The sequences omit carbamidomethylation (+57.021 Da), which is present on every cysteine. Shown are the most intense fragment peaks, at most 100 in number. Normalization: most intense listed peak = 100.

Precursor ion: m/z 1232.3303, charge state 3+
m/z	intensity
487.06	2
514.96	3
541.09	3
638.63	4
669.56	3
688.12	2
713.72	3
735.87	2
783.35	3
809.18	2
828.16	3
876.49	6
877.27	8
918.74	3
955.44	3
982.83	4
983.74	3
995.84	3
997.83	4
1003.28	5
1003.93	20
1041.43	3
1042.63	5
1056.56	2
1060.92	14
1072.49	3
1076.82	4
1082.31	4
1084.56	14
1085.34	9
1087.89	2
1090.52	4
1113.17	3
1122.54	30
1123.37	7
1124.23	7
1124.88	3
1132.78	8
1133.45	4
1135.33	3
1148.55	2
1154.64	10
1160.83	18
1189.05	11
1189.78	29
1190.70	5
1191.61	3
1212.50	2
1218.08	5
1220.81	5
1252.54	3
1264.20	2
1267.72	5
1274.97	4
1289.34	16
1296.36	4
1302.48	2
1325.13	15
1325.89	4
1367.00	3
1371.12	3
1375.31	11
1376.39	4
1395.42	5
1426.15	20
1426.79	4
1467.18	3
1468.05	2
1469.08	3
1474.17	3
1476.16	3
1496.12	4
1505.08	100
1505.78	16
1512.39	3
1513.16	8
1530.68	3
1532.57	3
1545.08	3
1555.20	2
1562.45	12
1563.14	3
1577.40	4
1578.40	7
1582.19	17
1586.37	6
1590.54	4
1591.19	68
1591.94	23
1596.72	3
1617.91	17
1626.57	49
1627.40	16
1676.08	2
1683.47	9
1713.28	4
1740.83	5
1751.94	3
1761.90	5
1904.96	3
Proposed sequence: TNDIAGDGTTTATVLTQAIVREGLKNVTAGANPVGIR
How sure: secure, 99%
Next best: nothing close
PTMs: none; Share of listed intensity explained: 53%; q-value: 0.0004; Protein match: Chaperonin GroEL (groEL, A0A2T5I8C0); Location: 80-116
Peak assignments:
783.35,y8
955.44,y10
1003.93,y30^3+
1060.92,y32^3+
1082.31,y21^2+
1084.56,y33^3+ or b33^3+
1122.54,y34^3+
1132.78,y22^2+
1160.83,y35^3+
1189.05,y23^2+
1264.20,b25^2+
1289.34,y25^2+
1325.13,y26^2+
1375.31,y27^2+
1426.15,y28^2+
1505.08,y30^2+
1562.45,y31^2+
1582.19,y32-H2O^2+ or y32-NH3^2+
1591.19,y32^2+
1626.57,y33^2+ or b33^2+
1676.08,b34^2+

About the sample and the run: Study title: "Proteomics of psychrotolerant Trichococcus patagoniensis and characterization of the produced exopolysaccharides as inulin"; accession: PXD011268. Sample organism: Trichococcus patagoniensis. Experimental condition: strain: DSM 18806T; material: cells; treatment: growth at 0 °C; extract: French press lysate, in-gel tryptic digest; fraction: gel slice b. The sample was digested using trypsin. The spectra come from LTQ Orbitrap, and fragmentation was by CID. Low-resolution MS/MS; allow 0.5 m/z on fragment masses.